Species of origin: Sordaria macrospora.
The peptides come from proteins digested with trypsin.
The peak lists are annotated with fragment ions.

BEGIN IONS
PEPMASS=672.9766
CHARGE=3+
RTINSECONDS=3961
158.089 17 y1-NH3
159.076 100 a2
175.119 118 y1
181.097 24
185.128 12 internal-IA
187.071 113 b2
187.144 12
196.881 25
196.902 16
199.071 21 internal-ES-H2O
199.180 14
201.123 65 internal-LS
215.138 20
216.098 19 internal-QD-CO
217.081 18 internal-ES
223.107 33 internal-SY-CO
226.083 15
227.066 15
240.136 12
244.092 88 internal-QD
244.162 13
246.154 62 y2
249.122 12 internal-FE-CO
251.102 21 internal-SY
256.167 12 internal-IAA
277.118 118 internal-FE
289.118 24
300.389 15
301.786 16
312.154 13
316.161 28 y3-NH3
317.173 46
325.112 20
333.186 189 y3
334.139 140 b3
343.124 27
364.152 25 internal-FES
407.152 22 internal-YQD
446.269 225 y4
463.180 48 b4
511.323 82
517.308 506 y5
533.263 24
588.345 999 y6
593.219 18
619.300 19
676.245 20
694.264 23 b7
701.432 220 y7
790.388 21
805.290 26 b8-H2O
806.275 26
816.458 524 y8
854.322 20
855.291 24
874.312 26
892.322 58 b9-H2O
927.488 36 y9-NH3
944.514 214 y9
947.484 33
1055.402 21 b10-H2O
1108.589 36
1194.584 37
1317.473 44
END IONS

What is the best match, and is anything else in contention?
1) DAFESGSESYQDIAALSAR 0.99

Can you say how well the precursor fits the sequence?
m/z (calc) = 672.9764; error = +0.4 ppm.

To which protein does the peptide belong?
Glutaminase A (SMACR_02525, A0A8S8ZQD4), residues 350 to 368.

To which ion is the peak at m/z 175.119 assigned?
The peak at m/z 175.119 comes from y1, that is, the last residue (R), charge 1+.

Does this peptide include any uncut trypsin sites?
Zero.